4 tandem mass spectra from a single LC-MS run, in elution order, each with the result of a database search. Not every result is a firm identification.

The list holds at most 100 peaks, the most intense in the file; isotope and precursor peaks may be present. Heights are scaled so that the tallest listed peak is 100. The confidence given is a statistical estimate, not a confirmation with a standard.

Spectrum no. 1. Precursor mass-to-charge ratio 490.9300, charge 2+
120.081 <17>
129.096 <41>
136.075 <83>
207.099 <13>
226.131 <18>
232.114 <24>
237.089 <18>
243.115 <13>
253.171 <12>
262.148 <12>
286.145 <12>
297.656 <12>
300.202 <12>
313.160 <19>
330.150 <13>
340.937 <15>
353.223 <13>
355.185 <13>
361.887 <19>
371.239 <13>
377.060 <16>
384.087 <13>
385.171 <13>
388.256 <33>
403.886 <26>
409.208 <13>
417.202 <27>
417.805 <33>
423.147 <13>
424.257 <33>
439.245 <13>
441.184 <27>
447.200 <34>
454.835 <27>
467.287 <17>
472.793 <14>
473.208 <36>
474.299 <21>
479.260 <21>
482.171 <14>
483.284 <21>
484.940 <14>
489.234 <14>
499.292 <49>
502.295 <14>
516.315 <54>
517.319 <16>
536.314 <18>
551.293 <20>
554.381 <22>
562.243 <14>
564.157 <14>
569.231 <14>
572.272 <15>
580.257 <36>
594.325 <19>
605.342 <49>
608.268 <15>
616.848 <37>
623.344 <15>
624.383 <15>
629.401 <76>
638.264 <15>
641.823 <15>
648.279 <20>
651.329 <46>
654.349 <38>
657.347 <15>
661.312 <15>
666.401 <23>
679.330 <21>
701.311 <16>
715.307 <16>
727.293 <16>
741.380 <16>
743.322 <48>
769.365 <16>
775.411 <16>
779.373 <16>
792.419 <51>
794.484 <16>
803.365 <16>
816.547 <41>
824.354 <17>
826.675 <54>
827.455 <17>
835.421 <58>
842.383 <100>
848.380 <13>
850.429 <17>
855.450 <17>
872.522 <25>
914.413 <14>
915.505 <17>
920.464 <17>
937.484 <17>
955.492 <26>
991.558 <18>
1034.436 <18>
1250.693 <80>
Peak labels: no assignments
Proposed sequence: not identified

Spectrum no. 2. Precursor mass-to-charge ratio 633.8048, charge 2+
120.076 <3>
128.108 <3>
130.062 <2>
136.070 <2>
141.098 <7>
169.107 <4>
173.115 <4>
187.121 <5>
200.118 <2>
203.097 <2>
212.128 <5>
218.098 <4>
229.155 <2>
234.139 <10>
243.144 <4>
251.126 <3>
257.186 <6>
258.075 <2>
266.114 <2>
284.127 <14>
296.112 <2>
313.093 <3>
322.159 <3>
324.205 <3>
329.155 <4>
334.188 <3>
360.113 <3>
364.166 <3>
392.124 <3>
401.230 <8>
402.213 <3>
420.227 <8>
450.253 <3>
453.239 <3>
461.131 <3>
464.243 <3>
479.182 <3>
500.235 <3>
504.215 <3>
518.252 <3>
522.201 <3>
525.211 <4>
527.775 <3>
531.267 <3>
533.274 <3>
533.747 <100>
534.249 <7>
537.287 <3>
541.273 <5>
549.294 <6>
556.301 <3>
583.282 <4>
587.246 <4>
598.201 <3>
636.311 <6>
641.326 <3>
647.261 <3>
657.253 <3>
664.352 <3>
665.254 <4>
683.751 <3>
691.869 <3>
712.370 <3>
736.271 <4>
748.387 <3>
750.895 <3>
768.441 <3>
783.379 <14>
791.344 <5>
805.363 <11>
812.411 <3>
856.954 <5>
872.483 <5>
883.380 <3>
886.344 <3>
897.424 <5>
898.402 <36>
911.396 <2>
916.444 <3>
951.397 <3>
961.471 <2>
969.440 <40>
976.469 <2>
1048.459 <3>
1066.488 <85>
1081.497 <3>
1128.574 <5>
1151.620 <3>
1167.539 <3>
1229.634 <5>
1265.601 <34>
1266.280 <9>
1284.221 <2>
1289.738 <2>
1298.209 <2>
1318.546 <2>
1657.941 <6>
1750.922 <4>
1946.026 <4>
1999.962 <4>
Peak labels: no assignments
Proposed sequence: no peptide assigned

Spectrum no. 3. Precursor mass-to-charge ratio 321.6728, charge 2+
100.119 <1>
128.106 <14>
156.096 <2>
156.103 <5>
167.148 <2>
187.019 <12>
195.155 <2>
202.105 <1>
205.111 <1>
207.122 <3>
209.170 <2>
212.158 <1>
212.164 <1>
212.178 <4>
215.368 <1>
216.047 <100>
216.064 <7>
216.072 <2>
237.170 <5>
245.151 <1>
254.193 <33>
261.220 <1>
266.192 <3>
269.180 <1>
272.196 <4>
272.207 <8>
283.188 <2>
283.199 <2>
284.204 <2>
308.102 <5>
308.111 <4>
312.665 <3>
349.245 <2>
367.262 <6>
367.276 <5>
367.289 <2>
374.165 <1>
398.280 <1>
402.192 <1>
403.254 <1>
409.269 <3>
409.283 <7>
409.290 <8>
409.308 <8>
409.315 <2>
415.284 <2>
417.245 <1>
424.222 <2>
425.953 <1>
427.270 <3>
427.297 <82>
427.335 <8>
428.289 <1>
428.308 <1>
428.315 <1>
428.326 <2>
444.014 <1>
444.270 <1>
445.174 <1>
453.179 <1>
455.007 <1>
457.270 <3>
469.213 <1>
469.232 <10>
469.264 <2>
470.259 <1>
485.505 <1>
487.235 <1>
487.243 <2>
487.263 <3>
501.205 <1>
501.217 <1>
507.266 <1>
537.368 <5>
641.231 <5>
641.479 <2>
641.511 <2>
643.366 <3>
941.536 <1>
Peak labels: no assignments
Proposed sequence: unassigned

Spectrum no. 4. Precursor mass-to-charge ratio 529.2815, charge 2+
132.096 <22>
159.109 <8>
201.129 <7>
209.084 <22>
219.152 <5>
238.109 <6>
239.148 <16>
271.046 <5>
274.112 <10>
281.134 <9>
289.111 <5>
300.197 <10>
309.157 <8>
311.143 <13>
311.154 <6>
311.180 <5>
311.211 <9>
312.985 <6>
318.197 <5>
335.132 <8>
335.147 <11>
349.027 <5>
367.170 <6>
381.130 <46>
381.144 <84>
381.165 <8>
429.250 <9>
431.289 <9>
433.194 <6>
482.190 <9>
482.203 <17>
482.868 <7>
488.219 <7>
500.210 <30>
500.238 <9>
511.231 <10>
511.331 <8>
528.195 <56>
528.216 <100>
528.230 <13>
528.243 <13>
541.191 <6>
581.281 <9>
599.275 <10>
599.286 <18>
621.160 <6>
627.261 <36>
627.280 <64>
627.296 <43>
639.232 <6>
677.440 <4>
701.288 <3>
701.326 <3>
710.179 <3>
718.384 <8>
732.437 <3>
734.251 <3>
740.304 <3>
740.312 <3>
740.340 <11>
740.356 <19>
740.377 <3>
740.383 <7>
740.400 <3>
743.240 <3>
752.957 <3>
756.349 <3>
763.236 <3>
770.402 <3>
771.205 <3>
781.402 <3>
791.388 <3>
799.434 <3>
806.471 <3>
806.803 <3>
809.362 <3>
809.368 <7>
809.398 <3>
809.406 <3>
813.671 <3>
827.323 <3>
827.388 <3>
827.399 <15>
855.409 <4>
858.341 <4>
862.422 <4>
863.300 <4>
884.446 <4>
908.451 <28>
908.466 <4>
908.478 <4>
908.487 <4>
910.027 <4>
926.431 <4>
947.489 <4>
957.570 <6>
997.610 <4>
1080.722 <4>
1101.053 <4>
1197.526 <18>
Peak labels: 132.096 y1, 318.197 y3, 431.289 y4, 677.440 y6, 209.084 b2, 381.144 b4, 627.280 b6, 740.356 b7, 827.388 b8, 926.431 b9, 300.197 y3-H2O, 809.368 b8-H2O, 908.451 b9-H2O, 238.109 a3, 599.275 a6
Proposed sequence: (pyro)-QPGDFVLSVL
Conf.: 60%
Also possible: HSLDSSLSVL (confidence 10%)

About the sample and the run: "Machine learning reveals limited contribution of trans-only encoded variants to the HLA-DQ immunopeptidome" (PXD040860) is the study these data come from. Source species: Homo sapiens. Recorded for this sample: run type: fraction series; strain: IHW09013; material: HLA-homozygous B lymphoblastoid cells; medium: RPMI with 15% fetal bovine serum and sodium pyruvate; extract: HLA-DQ-bound peptides (SPVL3 antibody affinity eluate); fraction: RP-HPLC fraction 26. Peptides analyzed as is, no protease digest. Acquired on TripleTOF 5600.